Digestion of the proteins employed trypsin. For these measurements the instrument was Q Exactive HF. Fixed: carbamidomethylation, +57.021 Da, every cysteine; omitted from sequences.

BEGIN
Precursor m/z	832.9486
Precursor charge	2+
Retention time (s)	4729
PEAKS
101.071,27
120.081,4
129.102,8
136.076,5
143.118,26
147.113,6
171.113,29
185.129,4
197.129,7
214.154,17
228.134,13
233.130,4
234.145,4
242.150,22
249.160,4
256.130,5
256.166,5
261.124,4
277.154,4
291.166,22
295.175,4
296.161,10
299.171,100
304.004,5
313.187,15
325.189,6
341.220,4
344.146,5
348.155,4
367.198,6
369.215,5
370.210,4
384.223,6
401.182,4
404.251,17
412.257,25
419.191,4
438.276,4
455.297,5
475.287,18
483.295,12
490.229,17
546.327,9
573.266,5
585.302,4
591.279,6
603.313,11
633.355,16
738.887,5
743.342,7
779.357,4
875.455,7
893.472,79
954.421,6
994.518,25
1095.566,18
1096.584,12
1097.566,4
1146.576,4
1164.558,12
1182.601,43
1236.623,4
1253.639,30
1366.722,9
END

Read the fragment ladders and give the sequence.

The precursor at m/z 832.9486 with charge 2+ has a neutral mass of 1663.883 Da.

y ions in order from the C-terminus, measured from water plus a proton (19.018):
y1 147.113: +128.095 = K
y2 234.145: +87.032 = S
y3 291.166: +57.021 = G
y4 404.251: +113.085 = L/I
y5 475.287: +71.036 = A
y6 546.327: +71.040 = A
y7 633.355: +87.028 = S
y9 893.472: +260.117 = a gap that could be L/I + M(+15.99), or P + Y
y10 994.518: +101.046 = T
y11 1095.566: +101.048 = T
y12 1182.601: +87.035 = S
y13 1253.639: +71.038 = A
y14 1366.722: +113.083 = L/I
Mass difference, last y ion to MH+: 298.17 = an open gap

b ions read from the N-terminal end; the starting point is a proton (1.007):
b2 171.113: +170.106 = a gap that could be A + V, or G + L/I
b3 299.171: +128.058 = Q
b4 412.257: +113.086 = L/I
b5 483.295: +71.038 = A

Reading, N- to C-terminus: [170.106]QLASTT[260.117]SAALGSK (unresolved stretches are given as masses). Mass does not tell L from I, so L stands for either.

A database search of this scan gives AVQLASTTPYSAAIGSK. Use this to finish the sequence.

170.106: AV, 170.106 by calculation
260.117: PY, 260.116 by calculation
Whole peptide: calculated 1663.878 Da, measured 1663.883.

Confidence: 99%
Peak identities: 101.071 -> immonium Q, 129.102 -> y1-H2O, 136.076 -> immonium Y, 143.118 -> a2, 147.113 -> y1, 171.113 -> b2, 185.129 -> internal LA, 214.154 -> internal QL-CO, 228.134 -> internal VQ, 233.130 -> internal PY-CO, 234.145 -> y2, 242.150 -> internal QL, 256.166 -> internal AAI, 261.124 -> internal PY, 291.166 -> y3, 299.171 -> b3, 313.187 -> internal QLA, 341.220 -> internal VQL, 348.155 -> internal PYS, 404.251 -> y4, 412.257 -> b4, 419.191 -> internal PYSA, 455.297 -> a5, 475.287 -> y5, 483.295 -> b5, 490.229 -> internal PYSAA, 546.327 -> y6, 603.313 -> internal PYSAAI, 633.355 -> y7, 738.887 -> y15-H2O++, 875.455 -> y9-H2O, 893.472 -> y9, 994.518 -> y10, 1095.566 -> y11, 1182.601 -> y12, 1253.639 -> y13, 1366.722 -> y14